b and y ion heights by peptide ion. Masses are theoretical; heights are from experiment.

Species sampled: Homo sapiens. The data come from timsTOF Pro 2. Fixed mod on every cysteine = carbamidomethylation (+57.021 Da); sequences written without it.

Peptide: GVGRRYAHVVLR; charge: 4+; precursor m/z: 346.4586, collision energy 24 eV
1. (288.203,77) (y2)
2. (345.196,100) (b6 2+)
3. (387.271,97) (y3)
4. (449.244,37) (b8 2+)
5. (486.340,33) (y4)
6. (498.778,98) (b9 2+)
7. (507.304,44) (y8 2+)
8. (526.321,78) (b5)
9. (689.384,71) (b6)
10. (694.436,54) (y6)
11. (760.421,80) (b7)
12. (897.480,51) (b8)

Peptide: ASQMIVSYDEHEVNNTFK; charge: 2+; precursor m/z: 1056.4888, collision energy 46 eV
1. (418.175,74) (b4)
2. (531.260,10) (b5)
3. (623.315,30) (y5)
4. (630.328,100) (b6)
5. (851.426,37) (y7)
6. (1117.527,23) (y9)
7. (1581.718,45) (y13)

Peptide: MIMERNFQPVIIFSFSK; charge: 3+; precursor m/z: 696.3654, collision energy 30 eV
1. (245.132,22) (b2)
2. (381.213,40) (y3)
3. (461.717,60) (b7 2+)
4. (468.245,29) (y4)
5. (519.305,57) (y9 2+)
6. (525.747,69) (b8 2+)
7. (574.273,100) (b9 2+)
8. (615.314,62) (y5)
9. (623.807,45) (b10 2+)
10. (680.349,43) (b11 2+)
11. (728.398,56) (y6)
12. (736.891,37) (b12 2+)
13. (775.359,54) (b6)
14. (791.941,14) (y13 2+)
15. (841.482,37) (y7)
16. (856.462,41) (y14 2+)
17. (921.982,41) (y15 2+)
18. (922.427,35) (b7)
19. (940.550,35) (y8)
20. (978.524,65) (y16 2+)
21. (1037.603,68) (y9)
22. (1050.486,33) (b8)
23. (1246.607,5) (b10)

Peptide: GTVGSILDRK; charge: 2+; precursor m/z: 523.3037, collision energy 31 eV
1. (303.214,25) (y2)
2. (315.166,44) (b4)
3. (402.198,25) (b5)
4. (418.241,53) (y3)
5. (531.325,35) (y4)
6. (644.409,35) (y5)
7. (731.441,36) (y6)
8. (788.462,100) (y7)
9. (887.531,23) (y8)
10. (899.495,18) (b9)

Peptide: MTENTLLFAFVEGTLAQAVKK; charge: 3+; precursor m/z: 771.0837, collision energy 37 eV
1. (445.313,76) (y4)
2. (573.372,43) (y5)
3. (577.229,81) (b5)
4. (645.874,93) (y12 2+)
5. (754.927,93) (y14 2+)
6. (757.493,39) (y7)
7. (803.397,65) (b7)
8. (811.469,55) (y15 2+)
9. (858.541,87) (y8)
10. (868.011,100) (y16 2+)
11. (915.562,77) (y9)
12. (918.535,68) (y17 2+)
13. (975.557,45) (y18 2+)
14. (1040.078,87) (y19 2+)
15. (1044.605,21) (y10)
16. (1090.602,92) (y20 2+)
17. (1143.673,81) (y11)

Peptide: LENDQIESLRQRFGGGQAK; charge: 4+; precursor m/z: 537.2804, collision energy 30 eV
1. (243.134,25) (b2)
2. (357.177,33) (b3)
3. (403.230,22) (y4)
4. (474.754,11) (y9 2+)
5. (517.273,29) (y6)
6. (552.805,11) (y10 2+)
7. (600.262,30) (b5)
8. (609.347,38) (y11 2+)
9. (652.863,50) (y12 2+)
10. (664.341,39) (y7)
11. (713.346,35) (b6)
12. (717.384,64) (y13 2+)
13. (741.887,31) (b12 2+)
14. (773.926,100) (y14 2+)
15. (837.955,24) (y15 2+)
16. (843.932,33) (b14 2+)
17. (872.442,7) (b15 2+)
18. (895.469,41) (y16 2+)
19. (900.953,30) (b16 2+)
20. (952.490,45) (y17 2+)
21. (1000.501,31) (b18 2+)

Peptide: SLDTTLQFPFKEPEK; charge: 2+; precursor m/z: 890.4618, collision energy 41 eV
1. (276.155,100) (y2)
2. (316.150,77) (b3)
3. (373.208,88) (y3)
4. (417.198,67) (b4)
5. (502.251,98) (y4)
6. (518.246,94) (b5)
7. (630.346,54) (y5)
8. (631.330,56) (b6)
9. (759.388,76) (b7)
10. (777.414,38) (y6)
11. (874.467,57) (y7)
12. (906.457,61) (b8)
13. (1003.509,78) (b9)
14. (1021.535,53) (y8)
15. (1149.594,57) (y9)
16. (1150.578,69) (b10)
17. (1262.678,36) (y10)
18. (1363.726,44) (y11)
19. (1407.715,59) (b12)

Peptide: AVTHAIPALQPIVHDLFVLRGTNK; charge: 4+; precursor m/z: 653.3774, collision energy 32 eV
1. (345.700,30) (b7 2+)
2. (381.219,26) (b8 2+)
3. (409.219,17) (b4)
4. (419.225,21) (y4)
5. (437.761,9) (b9 2+)
6. (480.257,30) (b5)
7. (501.790,32) (b10 2+)
8. (524.319,34) (y9 2+)
9. (575.326,27) (y5)
10. (581.833,5) (y10 2+)
11. (593.341,43) (b6)
12. (606.859,30) (b12 2+)
13. (650.362,34) (y11 2+)
14. (688.410,26) (y6)
15. (690.393,19) (b7)
16. (699.896,24) (y12 2+)
17. (724.922,69) (b14 2+)
18. (756.438,29) (y13 2+)
19. (761.430,100) (b8)
20. (787.478,21) (y7)
21. (804.965,34) (y14 2+)
22. (868.994,20) (y15 2+)
23. (874.515,32) (b9)
24. (912.512,7) (b17 2+)
25. (925.536,39) (y16 2+)
26. (934.547,13) (y8)
27. (961.055,27) (y17 2+)
28. (1002.573,37) (b10)
29. (1009.581,13) (y18 2+)
30. (1162.658,12) (y10)
31. (1299.717,18) (y11)

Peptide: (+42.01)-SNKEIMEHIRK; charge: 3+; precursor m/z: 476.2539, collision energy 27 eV
1. (244.093,59) (b2)
2. (303.214,61) (y2)
3. (553.357,48) (y4)
4. (649.356,50) (y10 2+)
5. (682.399,69) (y5)
6. (745.355,100) (b6)
7. (874.398,66) (b7)
8. (1011.456,42) (b8)

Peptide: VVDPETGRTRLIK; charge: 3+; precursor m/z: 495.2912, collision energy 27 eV
1. (314.171,22) (b3)
2. (472.804,47) (y8 2+)
3. (537.325,17) (y9 2+)
4. (585.851,94) (y10 2+)
5. (641.314,14) (b6)
6. (643.365,100) (y11 2+)
7. (692.899,37) (y12 2+)